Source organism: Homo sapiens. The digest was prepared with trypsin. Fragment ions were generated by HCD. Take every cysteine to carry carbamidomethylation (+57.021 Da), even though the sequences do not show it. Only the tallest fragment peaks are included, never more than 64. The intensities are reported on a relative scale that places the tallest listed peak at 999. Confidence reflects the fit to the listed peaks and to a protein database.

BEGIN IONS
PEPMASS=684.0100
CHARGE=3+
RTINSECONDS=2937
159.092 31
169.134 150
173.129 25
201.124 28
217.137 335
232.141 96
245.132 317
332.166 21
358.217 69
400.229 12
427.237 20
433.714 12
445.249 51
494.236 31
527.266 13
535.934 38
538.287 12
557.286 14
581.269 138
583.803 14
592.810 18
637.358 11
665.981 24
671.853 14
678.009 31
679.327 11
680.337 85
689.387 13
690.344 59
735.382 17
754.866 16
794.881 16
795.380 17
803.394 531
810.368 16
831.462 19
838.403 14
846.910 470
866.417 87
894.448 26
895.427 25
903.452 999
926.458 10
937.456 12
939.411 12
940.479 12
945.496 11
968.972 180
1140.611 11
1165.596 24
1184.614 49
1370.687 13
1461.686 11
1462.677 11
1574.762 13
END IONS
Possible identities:
1. IMLSPEARNTAWVSFDGR | 99%
Error: -1.0 ppm
Intensity explained: 89%
Bonds covered: 12 of 17
Measured neutral mass: 2049.008 Da
Fragment assignments:
  903.45 y16++
  803.39 y14++
  846.91 y15++
  217.14 a2+
  245.13 b2+
  968.97 y17++
  581.27 y5+
  232.14 y2+
  866.42 y7+
  680.34 y6+
  358.22 b3+
  690.34 y12++
  445.25 b4+
  1184.61 b11+
  159.09 immonium W
  678.01 precursor-H2O+++
  494.24 y4+
  201.12 internal LS
  894.45 y16-H2O++
  173.13 internal LS-CO
  332.17 internal MLS
  427.24 b4-H2O+
  592.81 b11++
  795.38 y14-NH3++ isotope
  735.38 b13++
  794.88 y14-NH3++
  754.87 y13++
  838.40 y15-NH3++
  557.29 b10++
  583.80 b11-H2O++
  1370.69 b12+
  433.71 y7++
  937.46 y8+